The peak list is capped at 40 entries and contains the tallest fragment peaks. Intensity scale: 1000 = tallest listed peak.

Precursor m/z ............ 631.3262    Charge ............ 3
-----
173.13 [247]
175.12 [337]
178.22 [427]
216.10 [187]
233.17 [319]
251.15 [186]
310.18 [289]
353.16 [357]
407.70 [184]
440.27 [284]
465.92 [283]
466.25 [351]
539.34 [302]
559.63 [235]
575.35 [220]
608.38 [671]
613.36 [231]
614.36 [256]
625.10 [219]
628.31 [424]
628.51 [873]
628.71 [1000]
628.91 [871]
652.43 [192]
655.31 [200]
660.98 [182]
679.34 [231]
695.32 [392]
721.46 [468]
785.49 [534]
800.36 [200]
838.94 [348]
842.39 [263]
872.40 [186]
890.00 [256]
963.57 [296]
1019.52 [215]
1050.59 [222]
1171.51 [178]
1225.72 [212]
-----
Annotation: 310.18 = y2, 608.38 = y5, 721.46 = y6, 963.57 = y8, 1050.59 = y9, 838.94 = y14^2, 559.63 = y14^3, 216.10 = b2, 353.16 = b3, 695.32 = b6, 842.39 = b7, 1171.51 = b10
Rank 1: SQHLDNFSNQIGKLYK
Estimated probability: 0.99
Modified residues: none
Calculated monoisotopic mass: 1890.9588 Da
Precursor error: -1.1 ppm
Backbone bonds with an ion: 8 of 15
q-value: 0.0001
Stretches of unproven order: S1-Q2, L4-N6, N9-Q10, G12-L14, Y15-K16

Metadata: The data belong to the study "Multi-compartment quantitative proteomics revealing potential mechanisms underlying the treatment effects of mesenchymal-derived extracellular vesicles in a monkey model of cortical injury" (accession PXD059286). The sample under study is from Macaca mulatta. Sample conditions: material: depleted plasma; health: cortical injury of primary motor cortex; time: 14 days after injury (before second infusion). Proteins were subjected to digestion with trypsin. How were the spectra acquired? On Orbitrap Fusion Lumos, using HCD.